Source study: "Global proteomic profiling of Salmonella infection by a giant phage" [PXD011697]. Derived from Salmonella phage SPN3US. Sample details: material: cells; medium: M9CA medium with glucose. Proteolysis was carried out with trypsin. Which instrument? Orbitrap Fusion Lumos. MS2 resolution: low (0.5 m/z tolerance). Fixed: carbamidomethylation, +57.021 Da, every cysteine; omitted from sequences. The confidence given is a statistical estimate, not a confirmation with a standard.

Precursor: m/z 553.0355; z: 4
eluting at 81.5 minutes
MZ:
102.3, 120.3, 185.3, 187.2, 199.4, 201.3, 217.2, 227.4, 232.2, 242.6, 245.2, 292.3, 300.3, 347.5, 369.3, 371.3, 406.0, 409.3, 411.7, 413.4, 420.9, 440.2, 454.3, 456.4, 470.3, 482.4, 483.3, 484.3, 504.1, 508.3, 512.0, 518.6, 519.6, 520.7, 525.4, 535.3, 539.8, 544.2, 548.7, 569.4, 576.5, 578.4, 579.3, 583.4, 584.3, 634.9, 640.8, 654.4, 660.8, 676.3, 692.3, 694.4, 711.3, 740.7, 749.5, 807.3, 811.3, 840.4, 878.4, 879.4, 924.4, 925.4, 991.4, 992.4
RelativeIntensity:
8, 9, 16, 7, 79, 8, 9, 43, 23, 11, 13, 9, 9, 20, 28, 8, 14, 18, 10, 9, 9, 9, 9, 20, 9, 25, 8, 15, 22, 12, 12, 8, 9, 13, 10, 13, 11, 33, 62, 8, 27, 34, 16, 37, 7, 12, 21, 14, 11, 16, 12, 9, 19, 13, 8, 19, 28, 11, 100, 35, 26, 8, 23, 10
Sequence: QTLVRDDLLDEAEQTLHGR, probability 99%
Modified residues: none
Chemical formula: C92H153N29O34
Calculated mass: 2208.1135 Da
Precursor mass error: -0.3 ppm
Cleavages seen: 10 of 18
From protein: Uncharacterized protein (SPN3US_0056, G5DEE9)
Protein positions: 148-166
Taxon: Salmonella phage
Neutral mass: 2208.113 Da
Peak labels: 232.2 [y2], 369.3 [y3], 185.3 [y3(2+)], 482.4 [y4], 583.4 [y5], 292.3 [y5(2+)], 711.3 [y6], 840.4 [y7], 420.9 [y7(2+)], 456.4 [y8(2+)], 520.7 [y9(2+)], 578.4 [y10(2+)], 634.9 [y11(2+)], 569.4 [y10-H2O(2+)], 576.5 [b10-H2O(2+)], 694.4 [y6-NH3 or y18(3+)], 548.7 [prec-H2O(4+)], 483.3 [y4 iso1], 584.3 [y5 iso1]